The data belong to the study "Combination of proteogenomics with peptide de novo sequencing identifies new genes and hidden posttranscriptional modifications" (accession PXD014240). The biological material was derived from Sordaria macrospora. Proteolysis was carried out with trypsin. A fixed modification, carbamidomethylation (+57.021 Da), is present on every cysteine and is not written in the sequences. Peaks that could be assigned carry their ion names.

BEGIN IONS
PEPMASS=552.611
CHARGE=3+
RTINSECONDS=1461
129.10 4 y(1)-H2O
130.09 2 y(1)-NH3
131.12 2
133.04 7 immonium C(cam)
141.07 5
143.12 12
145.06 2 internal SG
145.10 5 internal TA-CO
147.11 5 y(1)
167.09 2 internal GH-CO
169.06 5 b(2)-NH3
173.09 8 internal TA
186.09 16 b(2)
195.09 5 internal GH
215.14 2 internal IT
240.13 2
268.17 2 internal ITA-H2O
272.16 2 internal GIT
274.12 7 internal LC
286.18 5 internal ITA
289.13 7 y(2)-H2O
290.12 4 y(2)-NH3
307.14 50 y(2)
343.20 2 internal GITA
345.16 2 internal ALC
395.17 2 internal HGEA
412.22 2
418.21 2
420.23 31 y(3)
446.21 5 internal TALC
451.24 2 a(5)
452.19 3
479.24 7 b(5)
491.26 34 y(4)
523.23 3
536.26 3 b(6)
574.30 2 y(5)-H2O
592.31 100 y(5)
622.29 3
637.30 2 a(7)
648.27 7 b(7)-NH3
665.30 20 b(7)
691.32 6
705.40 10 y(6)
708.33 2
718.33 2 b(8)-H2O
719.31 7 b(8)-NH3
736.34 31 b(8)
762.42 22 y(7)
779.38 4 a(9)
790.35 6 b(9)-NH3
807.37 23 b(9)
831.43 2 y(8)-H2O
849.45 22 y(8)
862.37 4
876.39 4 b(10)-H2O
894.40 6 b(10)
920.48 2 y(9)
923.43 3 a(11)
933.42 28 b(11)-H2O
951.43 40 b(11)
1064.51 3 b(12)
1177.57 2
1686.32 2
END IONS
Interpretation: ANVGHGEAASGITALCK (high, 99%)
PTMs: only the fixed ones; Cleavages seen: 13 of 16; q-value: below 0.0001; Observed mass: 1654.811 Da